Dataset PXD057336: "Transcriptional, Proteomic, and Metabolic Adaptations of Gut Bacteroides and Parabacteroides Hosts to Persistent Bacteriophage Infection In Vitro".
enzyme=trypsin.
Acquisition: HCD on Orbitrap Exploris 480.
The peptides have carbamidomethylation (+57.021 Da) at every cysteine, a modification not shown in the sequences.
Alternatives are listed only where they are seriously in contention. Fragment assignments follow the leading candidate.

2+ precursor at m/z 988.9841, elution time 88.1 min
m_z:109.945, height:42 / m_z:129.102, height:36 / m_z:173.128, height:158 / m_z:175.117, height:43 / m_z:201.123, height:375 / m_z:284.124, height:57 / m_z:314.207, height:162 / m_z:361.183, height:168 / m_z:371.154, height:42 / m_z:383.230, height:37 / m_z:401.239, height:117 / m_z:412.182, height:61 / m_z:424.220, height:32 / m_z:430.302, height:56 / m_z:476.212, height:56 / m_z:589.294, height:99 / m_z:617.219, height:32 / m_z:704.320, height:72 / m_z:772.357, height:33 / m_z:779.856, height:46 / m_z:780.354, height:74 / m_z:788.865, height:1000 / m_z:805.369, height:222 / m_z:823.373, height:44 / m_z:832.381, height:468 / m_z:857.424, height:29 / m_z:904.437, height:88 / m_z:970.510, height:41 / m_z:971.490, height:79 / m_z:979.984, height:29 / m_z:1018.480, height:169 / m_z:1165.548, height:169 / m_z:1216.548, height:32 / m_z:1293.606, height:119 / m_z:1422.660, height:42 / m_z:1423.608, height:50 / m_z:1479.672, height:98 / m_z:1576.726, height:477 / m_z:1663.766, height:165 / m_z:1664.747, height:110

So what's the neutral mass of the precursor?
1975.954 Da, obtained as 2 × (m/z − 1.00728).

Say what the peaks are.
y1 (175.117); y3 (361.183); y4 (476.212); y5 (589.294); y6 (704.320); y7 (805.369); y8 (904.437); y9 (1018.480); y10 (1165.548); y11 (1293.606); y12 (1422.660); y13 (1479.672); y14 (1576.726); y14(2+) (788.865); y15 (1663.766); y15(2+) (832.381); b2 (201.123); b3 (314.207); b4 (401.239); y14-18(2+) (779.856); y14-17(2+) (780.354); y15-18(2+) (823.373); b4-18 (383.230); a2 (173.128); p-18(2+) (979.984); int PGE (284.124); int SPGE (371.154); int PGEQ (412.182)

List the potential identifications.
SLISPGEQFNVTDLDGER
Probability correct: 0.99

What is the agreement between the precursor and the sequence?
With a calculated m/z of 988.9816, the error comes to +2.5 ppm.